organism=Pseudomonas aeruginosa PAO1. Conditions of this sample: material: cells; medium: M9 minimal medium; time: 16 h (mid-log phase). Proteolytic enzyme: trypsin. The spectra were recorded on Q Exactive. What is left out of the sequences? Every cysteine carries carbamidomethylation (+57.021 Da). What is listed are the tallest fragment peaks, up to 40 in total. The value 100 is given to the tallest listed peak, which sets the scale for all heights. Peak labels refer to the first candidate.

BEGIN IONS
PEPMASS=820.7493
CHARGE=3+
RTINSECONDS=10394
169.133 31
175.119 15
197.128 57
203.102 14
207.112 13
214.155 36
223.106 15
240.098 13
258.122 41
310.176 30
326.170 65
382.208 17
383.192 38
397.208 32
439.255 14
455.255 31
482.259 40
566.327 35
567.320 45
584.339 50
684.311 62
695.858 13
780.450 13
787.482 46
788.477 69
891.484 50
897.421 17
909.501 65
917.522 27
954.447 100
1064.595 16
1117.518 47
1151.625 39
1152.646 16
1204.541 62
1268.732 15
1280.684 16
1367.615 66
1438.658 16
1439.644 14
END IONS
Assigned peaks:
310.176  y2
482.259  y4
684.311  y6
897.421  y8
954.447  y9
1117.518  y10
1204.541  y11
1367.615  y12
1438.658  y13
584.339  b6
780.450  b8
909.501  b9
382.208  b4-H2O
383.192  b4-NH3
566.327  b6-H2O
567.320  b6-NH3
891.484  b9-H2O
214.155  a2
169.133  internal PV-CO
197.128  internal PV
326.170  internal PVE
397.208  internal APVE
439.255  internal PVEI
Matches:
* QISALAPVEIAYSYGNVSDTAYK (0.99)
Modifications: none
Formula: C111H170N26O37
Precursor error: +1.6 ppm
Matched intensity: 71%
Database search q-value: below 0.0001
Neutral mass: 2459.226 Da
Order not shown by the fragments: Q1-A6, P7-V8, N16-V17, S18-D19, T20-A21, Y22-K23